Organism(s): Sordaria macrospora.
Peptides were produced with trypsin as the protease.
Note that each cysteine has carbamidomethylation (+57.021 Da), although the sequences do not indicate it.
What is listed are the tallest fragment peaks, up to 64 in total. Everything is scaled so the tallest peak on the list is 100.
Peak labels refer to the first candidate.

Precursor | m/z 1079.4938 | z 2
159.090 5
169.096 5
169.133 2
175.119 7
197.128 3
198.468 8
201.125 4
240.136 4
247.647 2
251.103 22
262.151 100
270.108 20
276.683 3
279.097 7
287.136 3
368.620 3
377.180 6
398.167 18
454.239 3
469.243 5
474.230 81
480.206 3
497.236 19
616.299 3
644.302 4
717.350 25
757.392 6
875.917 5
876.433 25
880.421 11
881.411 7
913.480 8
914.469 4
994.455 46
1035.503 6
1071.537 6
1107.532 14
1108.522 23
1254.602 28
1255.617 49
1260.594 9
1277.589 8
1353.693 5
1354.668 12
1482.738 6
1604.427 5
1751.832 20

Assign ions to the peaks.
{"int VP-CO": 169.13, "y1": 175.12, "int VP": 197.13, "a2": 251.10, "y2": 262.15, "int PGD": 270.11, "b2": 279.10, "y3": 377.18, "int PGDQ": 398.17, "y4": 474.23, "int PGDQV": 497.24, "int PGDQVF": 644.30, "y7": 717.35, "y16 2+": 875.92, "y8": 880.42, "y9": 994.46, "y10": 1107.53, "y11": 1254.60, "y12": 1353.69}

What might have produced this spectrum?
- DYEPGDQVFINYGSVPN(deam)SR, almost certain